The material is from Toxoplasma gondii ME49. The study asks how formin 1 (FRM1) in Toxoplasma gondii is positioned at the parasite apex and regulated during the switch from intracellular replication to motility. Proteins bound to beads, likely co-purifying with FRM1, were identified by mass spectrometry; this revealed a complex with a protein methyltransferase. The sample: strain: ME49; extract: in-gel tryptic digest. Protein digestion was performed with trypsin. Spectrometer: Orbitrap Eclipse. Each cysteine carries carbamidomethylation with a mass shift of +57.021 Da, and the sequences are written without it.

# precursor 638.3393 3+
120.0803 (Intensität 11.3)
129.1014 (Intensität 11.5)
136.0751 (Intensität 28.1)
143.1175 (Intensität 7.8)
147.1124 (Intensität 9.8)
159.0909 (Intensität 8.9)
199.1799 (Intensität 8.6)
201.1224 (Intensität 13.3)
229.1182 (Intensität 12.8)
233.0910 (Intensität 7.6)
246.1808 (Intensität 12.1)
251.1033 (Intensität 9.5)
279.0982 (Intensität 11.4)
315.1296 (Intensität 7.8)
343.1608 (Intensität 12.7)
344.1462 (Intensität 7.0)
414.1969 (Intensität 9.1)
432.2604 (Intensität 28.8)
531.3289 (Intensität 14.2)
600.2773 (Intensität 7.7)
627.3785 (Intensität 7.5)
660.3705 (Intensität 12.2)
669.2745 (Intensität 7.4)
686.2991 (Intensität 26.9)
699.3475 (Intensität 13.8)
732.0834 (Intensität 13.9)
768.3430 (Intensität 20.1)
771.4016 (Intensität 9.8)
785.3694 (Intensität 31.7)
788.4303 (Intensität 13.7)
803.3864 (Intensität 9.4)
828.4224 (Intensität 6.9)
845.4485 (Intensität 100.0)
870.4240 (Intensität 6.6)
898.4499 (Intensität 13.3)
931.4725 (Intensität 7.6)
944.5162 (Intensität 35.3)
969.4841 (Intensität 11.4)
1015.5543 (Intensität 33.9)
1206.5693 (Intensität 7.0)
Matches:
  VENVEDVLAVGQEVWVK, firm
Modified residues: none
Monoisotopic mass: 1911.9942 Da
Precursor mass error: +1.0 ppm
Protein's organism: Toxoplasma gondii
Neutral mass: 1911.996 Da
Order not shown by the fragments: V1-E2, V4-D6
Ion assignments: y1 (147.1124); y2 (246.1808); y3 (432.2604); y4 (531.3289); y5 (660.3705); y6 (788.4303); y7 (845.4485); y8 (944.5162); y9 (1015.5543); b2 (229.1182); b3 (343.1608); b6 (686.2991); b7 (785.3694); b8 (898.4499); b9 (969.4841); y1-H2O (129.1014); y6-NH3 (771.4016); y7-NH3 (828.4224); b6-NH3 (669.2745); b7-NH3 (768.3430); a2 (201.1224); internal GQE (315.1296); internal VED (344.1462); internal VGQE (414.1969); imm. W (159.0909)